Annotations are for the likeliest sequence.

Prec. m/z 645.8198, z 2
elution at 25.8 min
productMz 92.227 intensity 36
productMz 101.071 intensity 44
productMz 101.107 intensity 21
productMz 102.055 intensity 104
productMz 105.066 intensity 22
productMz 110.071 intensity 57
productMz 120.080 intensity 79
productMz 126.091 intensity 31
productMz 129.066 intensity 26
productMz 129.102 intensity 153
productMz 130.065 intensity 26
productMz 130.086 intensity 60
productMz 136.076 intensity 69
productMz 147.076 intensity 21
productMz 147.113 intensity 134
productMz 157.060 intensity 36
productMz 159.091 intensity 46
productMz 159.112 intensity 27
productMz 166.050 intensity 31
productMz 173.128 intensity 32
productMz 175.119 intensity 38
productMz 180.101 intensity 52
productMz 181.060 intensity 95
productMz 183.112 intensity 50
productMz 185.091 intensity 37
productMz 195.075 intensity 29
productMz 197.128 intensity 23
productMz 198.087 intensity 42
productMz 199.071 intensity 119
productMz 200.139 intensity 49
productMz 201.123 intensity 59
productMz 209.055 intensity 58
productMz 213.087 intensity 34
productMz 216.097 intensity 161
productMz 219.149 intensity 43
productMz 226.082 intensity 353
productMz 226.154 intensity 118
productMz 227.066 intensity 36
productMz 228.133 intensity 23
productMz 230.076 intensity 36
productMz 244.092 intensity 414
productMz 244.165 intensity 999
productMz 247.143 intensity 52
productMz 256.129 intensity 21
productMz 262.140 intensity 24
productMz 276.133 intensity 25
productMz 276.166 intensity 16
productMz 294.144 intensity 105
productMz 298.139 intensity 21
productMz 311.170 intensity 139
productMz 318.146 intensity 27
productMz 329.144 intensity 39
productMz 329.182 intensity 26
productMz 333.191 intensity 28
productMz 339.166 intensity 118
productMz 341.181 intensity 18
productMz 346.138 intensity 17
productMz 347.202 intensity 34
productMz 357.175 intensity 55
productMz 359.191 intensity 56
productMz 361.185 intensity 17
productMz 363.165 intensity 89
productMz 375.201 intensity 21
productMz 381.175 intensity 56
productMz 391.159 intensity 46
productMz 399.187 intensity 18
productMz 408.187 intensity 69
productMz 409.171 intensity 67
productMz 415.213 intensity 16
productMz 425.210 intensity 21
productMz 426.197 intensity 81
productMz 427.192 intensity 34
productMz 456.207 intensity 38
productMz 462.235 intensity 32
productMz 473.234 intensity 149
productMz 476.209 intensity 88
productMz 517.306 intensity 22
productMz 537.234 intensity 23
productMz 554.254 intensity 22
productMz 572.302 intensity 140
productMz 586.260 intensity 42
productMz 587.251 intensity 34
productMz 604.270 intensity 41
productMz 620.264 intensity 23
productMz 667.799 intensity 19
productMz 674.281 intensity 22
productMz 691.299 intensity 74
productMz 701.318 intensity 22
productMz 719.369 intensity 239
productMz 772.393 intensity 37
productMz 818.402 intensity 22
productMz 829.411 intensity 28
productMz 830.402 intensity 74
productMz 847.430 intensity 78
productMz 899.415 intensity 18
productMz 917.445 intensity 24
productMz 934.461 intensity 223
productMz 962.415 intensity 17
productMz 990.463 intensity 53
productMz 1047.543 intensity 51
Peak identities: 147.113 y1; 244.165 y2; 359.191 y3; 473.234 y4; 572.302 y5; 719.369 y6; 847.430 y7; 934.461 y8; 1047.543 y9; 244.092 b2; 357.175 b3; 818.402 b7; 129.102 y1-H2O; 130.086 y1-NH3; 226.154 y2-H2O; 341.181 y3-H2O; 456.207 y4-NH3; 829.411 y7-H2O; 830.402 y7-NH3; 415.213 y7-H2O²⁺; 226.082 b2-H2O; 227.066 b2-NH3; 339.166 b3-H2O; 426.197 b4-H2O; 554.254 b5-H2O; 701.318 b6-H2O; 102.055 a1; 216.097 a2; 329.182 a3; 173.128 internal LS-CO; 183.112 internal LS-H2O; 185.091 internal DP-CO; 200.139 internal NL-CO; 201.123 internal LS; 213.087 internal DP; 219.149 internal FV-CO; 228.133 internal NL; 230.076 internal ND; 247.143 internal FV; 276.133 internal QF; 329.144 internal VND; 361.185 internal FVN; 363.165 internal SQF; 375.201 internal QFV; 462.235 internal SQFV; 101.071 Imm-Q; 101.107 Imm-K; 120.080 Imm-F
Leading candidate: ENLSQFVNDPK
Posterior probability: 99%
Modifications: none
Formula: C56H87N15O20
Calculated monoisotopic mass: 1289.6252 Da
Error: -0.1 ppm
Bond coverage: 9 of 10
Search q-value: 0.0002
Protein match: Larval serum protein 1 gamma chain (Lsp1gamma, P11997)
Position in protein: 241-251
Species: Drosophila melanogaster
Order not fixed by the main ion series: E1-N2

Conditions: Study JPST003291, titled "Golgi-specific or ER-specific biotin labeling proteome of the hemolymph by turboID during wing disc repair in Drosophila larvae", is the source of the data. The sample was prepared from Drosophila melanogaster. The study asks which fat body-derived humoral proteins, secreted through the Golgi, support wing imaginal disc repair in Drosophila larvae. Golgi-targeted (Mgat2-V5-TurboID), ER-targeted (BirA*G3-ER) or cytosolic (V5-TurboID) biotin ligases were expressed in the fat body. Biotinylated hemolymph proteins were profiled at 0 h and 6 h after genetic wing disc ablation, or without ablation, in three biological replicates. Larval hemolymph was collected; biotinylated proteins were captured on NeutrAvidin beads, trypsin-digested and desalted on SDB tips. Peptides ran on EASY-nLC 1200 with a C18 nano column and Q Exactive in data-dependent mode, with label-free quantification. Recorded for this sample: material: larval hemolymph; genotype: fat body Mgat2-V5-TurboID (Golgi-targeted); treatment: wing disc ablation. Cleavage enzyme: trypsin. Note that the data were acquired on Q Exactive with HCD fragmentation.